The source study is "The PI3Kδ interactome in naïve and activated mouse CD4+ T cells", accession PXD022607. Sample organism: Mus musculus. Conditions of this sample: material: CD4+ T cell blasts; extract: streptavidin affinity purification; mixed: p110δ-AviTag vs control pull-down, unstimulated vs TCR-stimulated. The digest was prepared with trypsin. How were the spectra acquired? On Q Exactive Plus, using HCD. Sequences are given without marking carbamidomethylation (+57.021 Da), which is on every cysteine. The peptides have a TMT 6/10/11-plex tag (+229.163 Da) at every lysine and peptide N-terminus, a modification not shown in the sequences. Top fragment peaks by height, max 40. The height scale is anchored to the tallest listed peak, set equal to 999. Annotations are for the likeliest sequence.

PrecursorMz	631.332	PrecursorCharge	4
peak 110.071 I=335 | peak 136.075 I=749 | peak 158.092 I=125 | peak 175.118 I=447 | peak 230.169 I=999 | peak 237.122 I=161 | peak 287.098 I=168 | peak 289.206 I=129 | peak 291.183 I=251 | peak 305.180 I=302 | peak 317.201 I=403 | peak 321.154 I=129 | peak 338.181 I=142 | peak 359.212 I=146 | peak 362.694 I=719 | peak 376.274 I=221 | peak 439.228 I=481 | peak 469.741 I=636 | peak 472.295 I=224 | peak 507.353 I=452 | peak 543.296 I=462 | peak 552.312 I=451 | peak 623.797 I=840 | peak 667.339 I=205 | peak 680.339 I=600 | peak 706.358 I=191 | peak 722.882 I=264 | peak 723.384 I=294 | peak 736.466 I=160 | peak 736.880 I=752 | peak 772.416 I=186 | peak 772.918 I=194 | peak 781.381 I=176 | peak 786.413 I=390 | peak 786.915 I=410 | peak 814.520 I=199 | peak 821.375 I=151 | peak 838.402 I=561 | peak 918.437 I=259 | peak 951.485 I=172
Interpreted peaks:
175.118: y1 +R
338.181: y2 +Y
439.228: y3 +T
552.312: y4 +I
667.339: y5 +D
781.381: y6 +N
838.402: y7 +G
951.485: y8 +I
317.201: b1 +S
543.296: b3 +PE
706.358: b4 +Y
918.437: b6 +PD
623.797: b9^2+ +GRD
680.339: b10^2+ +I
736.880: b11^2+ +I
786.413: b12^2+ +V
158.092: y1-NH3
321.154: y2-NH3
821.375: y7-NH3
289.206: a1
287.098: int GND
136.075: immonium Y
230.169: tag ion
786.915: b12^2+ isotope
What it could be:
* SPEYPDGRDIIVIGNDITYR [high]
Explained intensity: 66%; Backbone bonds with an ion: 15 of 19; Protein match: Acetyl-CoA carboxylase 1 (Acaca, Q5SWU9); Location: 1667-1686; Taxon: Mus musculus; Measured neutral mass: 2521.299 Da; Order taken from the database: P2-E3, P5-D6, G7-D9